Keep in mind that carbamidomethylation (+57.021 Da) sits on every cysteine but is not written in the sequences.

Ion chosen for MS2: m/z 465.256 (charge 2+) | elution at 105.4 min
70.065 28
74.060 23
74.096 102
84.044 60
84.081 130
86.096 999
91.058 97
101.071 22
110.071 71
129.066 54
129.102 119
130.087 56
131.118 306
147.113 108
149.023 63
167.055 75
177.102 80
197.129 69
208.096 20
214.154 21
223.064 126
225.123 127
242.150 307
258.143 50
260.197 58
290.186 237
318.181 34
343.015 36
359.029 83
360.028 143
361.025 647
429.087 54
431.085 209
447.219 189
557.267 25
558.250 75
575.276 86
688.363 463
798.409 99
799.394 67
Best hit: LQLQGNEK (confidence 99%)
Formula: C39H68N12O14 | Explained intensity: 53% | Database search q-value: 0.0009 | From protein: 6,7-dimethyl-8-ribityllumazine synthase (ribH, Q9ZN56) | Residues: 8-15 | Taxon: Helicobacter pylori | Measured neutral mass: 928.497 Da
Assignments:
70.065 28 ?
74.060 23 ?
74.096 102 ?
84.044 60 immonium E-H2O
84.081 130 immonium K-NH3
86.096 999 immonium L/I
91.058 97 ?
101.071 22 immonium Q
110.071 71 ?
129.066 54 ?
129.102 119 y1-H2O
130.087 56 y1-NH3
131.118 306 ?
147.113 108 y1
149.023 63 ?
167.055 75 ?
177.102 80 ?
197.129 69 ?
208.096 20 ?
214.154 21 a2
223.064 126 ?
225.123 127 b2-NH3
242.150 307 b2
258.143 50 y2-H2O
260.197 58 ?
290.186 237 ?
318.181 34 ?
343.015 36 ?
359.029 83 ?
360.028 143 ?
361.025 647 ?
429.087 54 ?
431.085 209 ?
447.219 189 y4
557.267 25 y5-H2O
558.250 75 y5-NH3
575.276 86 y5
688.363 463 y6
798.409 99 y7-H2O
799.394 67 y7-NH3

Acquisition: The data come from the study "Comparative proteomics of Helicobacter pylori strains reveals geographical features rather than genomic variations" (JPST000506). Recorded for this sample: organism: Helicobacter pylori. Peptides were generated by digestion with trypsin.